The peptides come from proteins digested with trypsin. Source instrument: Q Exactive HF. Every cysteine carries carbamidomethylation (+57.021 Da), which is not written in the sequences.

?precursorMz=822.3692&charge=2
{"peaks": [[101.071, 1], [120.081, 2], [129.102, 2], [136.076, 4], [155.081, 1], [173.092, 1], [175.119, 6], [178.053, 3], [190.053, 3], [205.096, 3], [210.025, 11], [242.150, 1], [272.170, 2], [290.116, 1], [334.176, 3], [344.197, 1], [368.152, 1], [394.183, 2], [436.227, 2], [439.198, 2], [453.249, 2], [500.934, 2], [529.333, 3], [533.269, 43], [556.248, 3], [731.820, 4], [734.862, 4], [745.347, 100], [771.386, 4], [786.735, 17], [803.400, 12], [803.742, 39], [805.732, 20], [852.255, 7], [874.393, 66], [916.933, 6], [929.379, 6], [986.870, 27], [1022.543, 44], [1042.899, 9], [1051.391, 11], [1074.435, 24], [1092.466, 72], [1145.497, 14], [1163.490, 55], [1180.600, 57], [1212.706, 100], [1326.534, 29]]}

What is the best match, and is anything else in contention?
{"FGLYAW[Dioxidation]EPDGSVDR": "fairly high, 90%"}

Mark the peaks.
120.081 is immonium F, 136.076 is immonium Y, 175.119 is y1, 205.096 is b2, 290.116 is int(AW[Dioxidation]), 334.176 is int(GLY), 533.269 is y5, 745.347 is y7, 874.393 is y8, 1074.435 is y9-H2O, 1092.466 is y9, 1145.497 is y10-H2O, 1163.490 is y10, 1326.534 is y11

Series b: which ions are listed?
b2.

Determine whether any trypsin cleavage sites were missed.
No missed sites.

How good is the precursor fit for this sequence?
That is an error of -1.5 ppm, since the calculated m/z is 822.3705.